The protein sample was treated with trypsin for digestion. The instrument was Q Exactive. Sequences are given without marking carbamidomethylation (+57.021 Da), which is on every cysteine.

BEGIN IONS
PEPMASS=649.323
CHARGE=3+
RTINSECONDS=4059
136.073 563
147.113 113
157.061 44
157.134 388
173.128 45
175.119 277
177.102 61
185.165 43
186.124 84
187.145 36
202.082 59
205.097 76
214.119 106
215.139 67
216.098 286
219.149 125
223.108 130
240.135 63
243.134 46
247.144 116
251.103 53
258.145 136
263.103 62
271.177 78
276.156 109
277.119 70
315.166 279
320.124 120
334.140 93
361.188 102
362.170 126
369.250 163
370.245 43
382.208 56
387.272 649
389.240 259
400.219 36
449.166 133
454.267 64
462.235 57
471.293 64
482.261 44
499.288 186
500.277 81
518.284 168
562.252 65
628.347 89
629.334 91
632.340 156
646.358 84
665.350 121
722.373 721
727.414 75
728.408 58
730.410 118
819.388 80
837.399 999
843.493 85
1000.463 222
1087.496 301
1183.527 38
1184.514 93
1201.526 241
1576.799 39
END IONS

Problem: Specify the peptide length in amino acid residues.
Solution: Its length is 17 residues.

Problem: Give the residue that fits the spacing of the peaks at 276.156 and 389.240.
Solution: Between the peaks lies a gap of 113.084, matching leucine or isoleucine (L/I), for which the residue mass is 113.084.

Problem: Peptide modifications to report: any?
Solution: No modification to report.

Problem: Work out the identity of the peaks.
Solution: {"837.399": "y7", "722.373": "y6", "157.134": "a2", "1087.496": "y9", "216.098": "int(TN)", "315.166": "int(TNV)", "389.240": "y3", "1000.463": "y8", "499.288": "b5", "518.284": "y4", "258.145": "y2-H2O", "449.166": "int(DGFE)", "223.108": "int(SY-CO)", "219.149": "int(VF-CO)", "665.350": "y5", "320.124": "int(DGF)", "247.144": "int(VF)", "147.113": "y1", "276.156": "y2", "214.119": "int(NV)", "361.188": "int(NVF)", "334.140": "int(GFE)", "1184.514": "y10-NH3", "629.334": "b6-NH3", "628.347": "b6-H2O", "186.124": "int(NV-CO)", "646.358": "b6", "500.277": "y4-H2O", "819.388": "y7-H2O", "205.097": "int(GF)", "727.414": "b7-H2O", "277.119": "int(FE)", "215.139": "int(LT)", "471.293": "a5", "177.102": "int(GF-CO)", "202.082": "int(NS)", "462.235": "int(TNVF)", "382.208": "b4-H2O", "251.103": "int(SY)", "243.134": "int(EL)", "482.261": "b5-NH3", "1183.527": "y10-H2O", "400.219": "b4", "187.145": "int(LT-CO)"}

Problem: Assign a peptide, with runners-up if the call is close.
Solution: ALTNVFVNSYDGFELEK, firm, 99%